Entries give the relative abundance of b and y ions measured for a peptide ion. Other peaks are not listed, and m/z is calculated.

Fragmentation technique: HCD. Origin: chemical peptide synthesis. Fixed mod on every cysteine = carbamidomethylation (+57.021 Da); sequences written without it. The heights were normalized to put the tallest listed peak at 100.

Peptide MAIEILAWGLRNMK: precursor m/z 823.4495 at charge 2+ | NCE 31
975.519 <100>[y8] 445.212 <86>[b4] 1088.603 <81>[y9]
718.403 <72>[y6] 904.482 <69>[y7] 1330.730 <52>[y11]
558.296 <46>[b5] 203.085 <41>[b2] 316.169 <34>[b3]
722.411 <32>[y12²⁺] 1201.687 <29>[y10] 147.113 <19>[y1]
392.196 <15>[y3] 671.380 <13>[b6] 548.297 <12>[y4]
665.869 <11>[y11²⁺]

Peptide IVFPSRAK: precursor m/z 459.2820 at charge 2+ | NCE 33
558.336 <100>[y5] 705.404 <95>[y6] 213.160 <40>[b2]
279.672 <30>[y5²⁺] 353.206 <23>[y6²⁺] 804.473 <16>[y7]
147.113 <12>[y1] 461.283 <12>[y4]

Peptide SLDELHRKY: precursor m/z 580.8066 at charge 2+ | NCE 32
960.490 <100>[y7] 603.336 <63>[y4] 716.420 <47>[y5]
480.749 <38>[y7²⁺] 490.270 <33>[b8²⁺] 201.123 <32>[b2]
845.463 <29>[y6] 316.150 <28>[b3] 466.277 <27>[y3]
537.291 <20>[y8²⁺] 423.235 <18>[y6²⁺] 445.193 <16>[b4]
310.176 <14>[y2] 182.081 <11>[y1] 851.437 <10>[b7]
358.714 <6>[y5²⁺] 695.336 <4>[b6]

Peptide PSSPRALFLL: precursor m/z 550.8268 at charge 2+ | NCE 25
856.468 <100>[b8] 969.552 <60>[b9] 132.102 <32>[y1]
485.279 <27>[b9²⁺] 428.737 <25>[b8²⁺] 245.186 <19>[y2]
916.561 <8>[y8] 1003.594 <8>[y9] 709.399 <5>[b7]
829.529 <4>[y7] 185.092 <3>[b2] 272.124 <2>[b3]
355.203 <2>[b7²⁺]

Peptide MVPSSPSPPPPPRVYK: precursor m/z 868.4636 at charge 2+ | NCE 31
753.409 <100>[y14²⁺] 525.808 <93>[y9²⁺] 1050.609 <77>[y9]
1234.694 <54>[y11] 953.557 <36>[y8] 856.504 <33>[y7]
759.451 <18>[y6] 617.851 <17>[y11²⁺] 477.282 <15>[y8²⁺]
1505.811 <15>[y14] 231.116 <14>[b2] 661.367 <10>[y12²⁺]
1137.641 <8>[y10] 1408.758 <8>[y13] 1321.726 <7>[y12]
502.233 <6>[b5] 783.371 <3>[b8] 802.943 <3>[y15²⁺]
565.346 <2>[y4] 569.324 <2>[y10²⁺] 704.883 <2>[y13²⁺]